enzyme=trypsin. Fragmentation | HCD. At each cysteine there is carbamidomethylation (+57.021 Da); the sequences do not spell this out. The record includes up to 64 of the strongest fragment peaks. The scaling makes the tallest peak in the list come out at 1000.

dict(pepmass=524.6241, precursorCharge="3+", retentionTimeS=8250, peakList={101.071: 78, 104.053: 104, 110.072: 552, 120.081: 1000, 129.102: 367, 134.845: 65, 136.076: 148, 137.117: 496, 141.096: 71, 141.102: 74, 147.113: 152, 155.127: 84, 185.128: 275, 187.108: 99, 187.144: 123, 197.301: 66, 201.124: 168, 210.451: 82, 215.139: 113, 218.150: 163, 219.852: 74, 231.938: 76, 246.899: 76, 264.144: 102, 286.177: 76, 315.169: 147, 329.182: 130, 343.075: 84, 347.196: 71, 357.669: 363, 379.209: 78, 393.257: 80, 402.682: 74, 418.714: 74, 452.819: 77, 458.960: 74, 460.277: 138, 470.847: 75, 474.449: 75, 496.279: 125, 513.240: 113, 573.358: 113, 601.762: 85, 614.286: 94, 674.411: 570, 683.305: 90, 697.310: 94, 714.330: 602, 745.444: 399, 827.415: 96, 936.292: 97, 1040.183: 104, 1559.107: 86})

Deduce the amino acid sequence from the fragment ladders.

With a charge of 3+, the precursor at m/z 524.6241 amounts to 1570.850 Da as a neutral molecule.

Starting from water plus a proton (19.018), the y series reads from the C-terminus:
y1 147.113: +128.095 = K
y2 218.150: +71.037 = A
y3 347.196: +129.046 = E
y4 460.277: +113.081 = L/I
y5 573.358: +113.081 = L/I
y6 674.411: +101.053 = T
y7 745.444: +71.033 = A
Beyond the last y ion, up to the whole peptide (MH+): 826.41 = a gap, not read here

Start at 1.007 (a proton) and follow the b series from the N-terminus:
b? 714.330: +713.323 = a gap, not read here
b? 827.415: +113.085 = L/I

Result: <713.323>LATLLEAK, incomplete where a mass is shown. L = Leu or Ile.

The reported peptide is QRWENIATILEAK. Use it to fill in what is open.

The gap of 713.323 is QRWEN, calculated 713.325.
Whole peptide: calculated 1570.847 Da, measured 1570.850.

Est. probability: 99%
Interpreted peaks:
- 101.071: a1+
- 129.102: y1-H2O+
- 147.113: y1+
- 201.124: y2-NH3+
- 218.150: y2+
- 286.177: IAT internal
- 329.182: y3-H2O+
- 347.196: y3+
- 357.669: b5++
- 460.277: y4+
- 573.358: y5+
- 674.411: y6+
- 697.310: b5-NH3+
- 714.330: b5+
- 745.444: y7+
- 827.415: b6+